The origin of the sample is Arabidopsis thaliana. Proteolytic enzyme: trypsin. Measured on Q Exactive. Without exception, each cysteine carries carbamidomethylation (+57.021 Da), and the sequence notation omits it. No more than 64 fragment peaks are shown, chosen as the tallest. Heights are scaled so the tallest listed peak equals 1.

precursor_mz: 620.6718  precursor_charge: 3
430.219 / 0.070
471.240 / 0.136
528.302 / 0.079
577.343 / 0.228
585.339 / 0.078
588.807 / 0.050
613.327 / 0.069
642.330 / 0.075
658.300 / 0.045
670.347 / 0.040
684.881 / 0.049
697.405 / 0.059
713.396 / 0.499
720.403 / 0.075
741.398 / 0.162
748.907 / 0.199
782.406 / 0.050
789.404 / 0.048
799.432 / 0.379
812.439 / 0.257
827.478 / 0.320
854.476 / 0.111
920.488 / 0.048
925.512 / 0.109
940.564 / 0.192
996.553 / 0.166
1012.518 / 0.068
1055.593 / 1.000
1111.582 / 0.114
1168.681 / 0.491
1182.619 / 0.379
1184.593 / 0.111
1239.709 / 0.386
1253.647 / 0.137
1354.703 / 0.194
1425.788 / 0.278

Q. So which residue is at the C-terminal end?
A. Lysine, i.e. K.

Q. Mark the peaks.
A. 577.343 (y(5)), 827.478 (y(7)), 940.564 (y(8)), 1055.593 (y(9)), 528.302 (y(9)^2), 1168.681 (y(10)), 1239.709 (y(11)), 684.881 (y(12)^2), 1425.788 (y(13)), 713.396 (y(13)^2), 748.907 (y(14)^2), 799.432 (y(15)^2), 642.330 (b(12)^2)

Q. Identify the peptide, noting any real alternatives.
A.
* VYTAGEAIDLLHYVAPK (confidence 99%)

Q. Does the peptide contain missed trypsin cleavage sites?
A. No missed sites.